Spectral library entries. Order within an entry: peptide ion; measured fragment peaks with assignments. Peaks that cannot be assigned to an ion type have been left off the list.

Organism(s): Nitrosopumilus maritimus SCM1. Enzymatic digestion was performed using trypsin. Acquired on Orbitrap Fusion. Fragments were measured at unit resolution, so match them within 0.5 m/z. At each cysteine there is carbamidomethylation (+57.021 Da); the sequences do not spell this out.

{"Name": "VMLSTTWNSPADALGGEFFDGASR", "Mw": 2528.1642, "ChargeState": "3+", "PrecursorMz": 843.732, "peakList": {"159.10": [8, "imm. W"],"231.17": [19, "b2"],"262.21": [8, "y2"],"390.23": [26, "y4"],"505.32": [14, "y5"],"615.34": [7, "b6-H2O"],"652.38": [29, "y6"],"653.38": [11, "y6 iso1"],"755.31": [9, "y15^2"],"799.39": [37, "y7"],"800.45": [12, "y7 iso1"],"928.51": [11, "y8"],"985.49": [31, "y9"],"986.47": [10, "y9 iso1"],"1002.61": [8, "b9-H2O"],"1020.53": [9, "b9"],"1024.53": [8, "y10-H2O"],"1042.54": [100, "y10"],"1043.53": [40, "y10 iso1"],"1155.58": [13, "y11"],"1156.63": [10, "y11 iso1"],"1226.58": [8, "y12"]}}
Confidence in the match: 99%

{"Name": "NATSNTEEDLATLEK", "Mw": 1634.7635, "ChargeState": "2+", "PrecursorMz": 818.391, "peakList": {"147.12": [13, "y1"],"158.07": [54, "a2"],"186.14": [65, "b2"],"258.13": [14, "y2-H2O"],"269.17": [26, "b3-H2O"],"276.21": [24, "y2"],"287.19": [31, "b3"],"356.18": [23, "b4-H2O"],"389.28": [28, "y3"],"490.34": [52, "y4"],"561.38": [39, "y5"],"674.46": [30, "y6"],"716.90": [19, "y13-H2O^2"],"789.51": [35, "y7"],"809.42": [17, "precursor-H2O^2"],"918.55": [61, "y8"],"919.51": [13, "y8 iso1"],"1047.59": [75, "y9"],"1048.56": [29, "y9 iso1"],"1130.62": [13, "y10-H2O"],"1148.65": [75, "y10"],"1149.65": [26, "y10 iso1"],"1244.69": [11, "y11-H2O"],"1245.67": [14, "y11-NH3"],"1262.67": [66, "y11"],"1263.69": [26, "y11 iso1"],"1331.67": [15, "y12-H2O"],"1332.70": [23, "y12-NH3 or a13"],"1349.72": [100, "y12"],"1350.72": [55, "y12 iso1"],"1433.72": [10, "y13-NH3"],"1450.78": [49, "y13"],"1451.78": [36, "y13 iso1"]}}
Confidence in the match: 99%

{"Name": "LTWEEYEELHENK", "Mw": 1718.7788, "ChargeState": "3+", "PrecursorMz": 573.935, "peakList": {"136.09": [32, "imm. Y"],"147.12": [22, "y1"],"159.11": [100, "imm. W"],"187.18": [93, "a2"],"215.20": [64, "b2"],"527.33": [45, "y4"],"651.31": [25, "y10-H2O^2"],"660.33": [33, "y10^2"],"753.38": [41, "y11^2"],"769.38": [33, "y6"],"898.53": [25, "y7"],"1061.52": [35, "y8"],"1062.55": [23, "y8 iso1"],"1190.57": [56, "y9"],"1191.59": [33, "y9 iso1"],"1319.65": [35, "y10"]}}
Confidence in the match: 99%

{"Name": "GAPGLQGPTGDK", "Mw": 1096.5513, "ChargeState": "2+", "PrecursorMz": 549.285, "peakList": {"129.07": [5, "b2"],"147.15": [5, "y1"],"368.35": [3, "a5"],"396.27": [12, "b5"],"485.29": [100, "y10^2"],"517.32": [5, "y5"],"574.36": [20, "y6"],"575.32": [4, "y6 iso1"],"685.38": [9, "y7-NH3"],"702.42": [8, "y7"],"703.36": [4, "y7 iso1"],"815.44": [8, "y8"],"816.45": [3, "y8 iso1"],"872.48": [17, "y9"],"873.53": [9, "y9 iso1"],"969.57": [9, "y10"],"970.61": [5, "y10 iso1"]}}
Confidence in the match: 99%

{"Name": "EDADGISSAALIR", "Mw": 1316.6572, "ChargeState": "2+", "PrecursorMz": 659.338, "peakList": {"175.12": [8, "y1"],"227.14": [6, "b2-H2O"],"228.15": [12, "b2-NH3"],"245.11": [12, "b2"],"298.11": [10, "b3-H2O"],"299.16": [10, "b3-NH3"],"401.26": [6, "y3"],"413.16": [10, "b4-H2O"],"431.20": [5, "b4"],"470.20": [15, "b5-H2O"],"472.33": [6, "y4"],"488.19": [6, "b5"],"537.24": [10, "y11^2"],"543.36": [8, "y5"],"630.46": [21, "y6"],"631.46": [7, "y6 iso1"],"717.51": [100, "y7"],"718.48": [38, "y7 iso1"],"830.57": [9, "y8"],"831.56": [6, "y8 iso1"],"887.58": [28, "y9"],"888.53": [12, "y9 iso1"],"1002.62": [16, "y10"],"1003.63": [7, "y10 iso1"],"1073.67": [8, "y11"]}}
Confidence in the match: 99%